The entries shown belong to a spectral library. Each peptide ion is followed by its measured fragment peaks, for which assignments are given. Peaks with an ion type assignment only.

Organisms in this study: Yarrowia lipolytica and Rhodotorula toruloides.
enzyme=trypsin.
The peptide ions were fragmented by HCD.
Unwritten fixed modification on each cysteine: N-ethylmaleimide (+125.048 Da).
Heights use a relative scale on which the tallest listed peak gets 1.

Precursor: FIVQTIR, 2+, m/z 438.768
120.080,0.304 (imm F)
175.118,0.053 (y1)
228.133,0.020 (int(VQ))
233.163,0.608 (a2)
261.158,0.173 (b2)
271.175,0.010 (y2-NH3)
288.202,0.016 (y2)
299.685,0.011 (y5-H2O++)
308.691,0.038 (y5++)
372.224,0.014 (y3-NH3)
389.249,0.092 (y3)
499.298,0.024 (y4-H2O)
500.282,0.023 (y4-NH3)
517.308,0.258 (y4)
598.366,0.017 (y5-H2O)
599.349,0.021 (y5-NH3)
616.376,1.000 (y5)
729.460,0.111 (y6)
Assignment confidence: very strong, 99%

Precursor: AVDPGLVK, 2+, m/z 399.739
129.101,0.031 (y1-H2O)
130.086,0.021 (y1-NH3)
143.117,0.939 (a2)
147.112,0.047 (y1)
155.081,0.036 (int(PG))
171.112,0.235 (b2)
185.092,0.014 (int(DP-CO))
187.106,0.013 (int(VD-CO))
213.085,0.020 (int(DP))
215.102,0.051 (int(VD))
228.170,0.011 (y2-H2O)
246.180,0.088 (y2)
257.172,0.078 (y5++)
268.165,0.143 (int(PGL))
270.107,0.073 (int(DPG))
286.139,0.065 (b3)
355.197,0.049 (a4)
359.265,0.024 (y3)
367.233,0.106 (int(PGLV))
383.192,0.101 (b4)
416.286,0.064 (y4)
513.339,1.000 (y5)
610.355,0.024 (y6-H2O)
628.366,0.434 (y6)
727.436,0.035 (y7)
Assignment confidence: very strong, 99%

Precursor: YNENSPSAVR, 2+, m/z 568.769
136.074,0.894 (imm Y)
175.118,0.193 (y1)
226.081,0.058 (int(NE-H2O))
244.090,0.138 (int(NE))
250.116,0.117 (a2)
261.085,0.163 (b2-NH3)
265.157,0.048 (y5++)
274.187,0.069 (y2)
278.112,0.558 (b2)
299.664,0.053 (y6-H2O++)
345.224,0.084 (y3)
390.126,0.123 (b3-NH3)
407.154,0.195 (b3)
432.257,0.079 (y4)
478.724,0.069 (y9-NH3++)
487.236,0.049 (y9++)
521.201,0.074 (b4)
529.308,1.000 (y5)
560.255,0.157 (precursor-NH3++)
591.202,0.104 (b5-NH3)
608.228,0.068 (b5)
616.339,0.605 (y6)
713.363,0.090 (y7-NH3)
730.384,0.773 (y7)
841.416,0.101 (y8-H2O)
842.399,0.077 (y8-NH3)
859.424,0.957 (y8)
956.442,0.080 (y9-NH3)
973.470,0.225 (y9)
Assignment confidence: very strong, 99%

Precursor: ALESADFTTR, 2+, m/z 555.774
120.080,0.024 (imm F)
157.133,0.785 (a2)
175.119,0.053 (y1)
185.129,0.402 (b2)
199.072,0.017 (int(ES-H2O))
215.139,0.035 (int(LE-CO))
217.082,0.024 (int(ES))
243.135,0.052 (int(LE))
276.167,0.053 (y2)
296.161,0.020 (b3-H2O)
314.173,0.073 (b3)
377.217,0.131 (y3)
383.192,0.019 (b4-H2O)
401.207,0.021 (b4)
454.229,0.018 (b5-H2O)
463.718,0.023 (y8++)
511.256,0.031 (y9-H2O++)
520.259,0.023 (y9++)
524.288,0.217 (y4)
546.772,0.040 (precursor-H2O++)
639.316,0.259 (y5)
710.354,0.224 (y6)
779.372,0.021 (y7-H2O)
797.387,0.788 (y7)
908.421,0.168 (y8-H2O)
926.432,1.000 (y8)
Assignment confidence: very strong, 99%